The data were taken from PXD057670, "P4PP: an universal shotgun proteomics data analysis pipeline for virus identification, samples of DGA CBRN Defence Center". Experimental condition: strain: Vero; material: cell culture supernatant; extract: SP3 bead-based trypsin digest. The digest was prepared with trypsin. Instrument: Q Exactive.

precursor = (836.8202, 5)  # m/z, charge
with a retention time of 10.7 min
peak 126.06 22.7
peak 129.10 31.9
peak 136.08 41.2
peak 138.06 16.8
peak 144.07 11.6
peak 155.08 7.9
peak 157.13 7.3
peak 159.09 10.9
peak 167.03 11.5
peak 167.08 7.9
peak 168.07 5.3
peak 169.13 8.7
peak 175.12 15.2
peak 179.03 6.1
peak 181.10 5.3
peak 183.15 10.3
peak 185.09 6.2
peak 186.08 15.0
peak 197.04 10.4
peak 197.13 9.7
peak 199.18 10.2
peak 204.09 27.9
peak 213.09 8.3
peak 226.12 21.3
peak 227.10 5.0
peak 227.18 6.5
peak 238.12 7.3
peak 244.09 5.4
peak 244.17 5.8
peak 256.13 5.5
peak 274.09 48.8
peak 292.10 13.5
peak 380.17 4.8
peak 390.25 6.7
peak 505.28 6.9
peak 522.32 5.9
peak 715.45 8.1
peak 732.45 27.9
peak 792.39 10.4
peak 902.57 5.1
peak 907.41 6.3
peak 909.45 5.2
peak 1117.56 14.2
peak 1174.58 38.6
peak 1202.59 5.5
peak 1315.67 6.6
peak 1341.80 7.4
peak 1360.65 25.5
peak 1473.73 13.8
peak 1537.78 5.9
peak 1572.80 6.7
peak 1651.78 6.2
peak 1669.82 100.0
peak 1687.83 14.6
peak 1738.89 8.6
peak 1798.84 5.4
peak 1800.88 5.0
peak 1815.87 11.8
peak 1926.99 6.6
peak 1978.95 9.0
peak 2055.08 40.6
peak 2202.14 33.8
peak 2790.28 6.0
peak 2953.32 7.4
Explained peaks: 175.12 y1, 390.25 y3, 505.28 y4, 792.39 y7, 907.41 y8, 1117.56 y10, 1174.58 y11, 1360.65 y12, 1473.73 y13, 1572.80 y14, 1687.83 y15, 1815.87 y16, 1978.95 y17, 227.18 b2, 1926.99 b18, 2055.08 b19, 2202.14 b20, 1669.82 y15-H2O, 1798.84 y16-NH3, 1738.89 b16-H2O, 199.18 a2, 155.08 int(GP), 244.09 int(QD), 136.08 imm Y, 159.09 imm W
Best match: LLLQNTDRFSSHVSGTLGQFYQDVLWGPLDTADDSKR
How sure: fairly high, 90%
Molecular formula: C185H283N51O60
Share of listed intensity explained: 51%
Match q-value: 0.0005
Protein match: Inter-alpha-trypsin inhibitor heavy chain H4 (ITIH4, Q3T052)
Residues: 845-881
Measured neutral mass: 4179.065 Da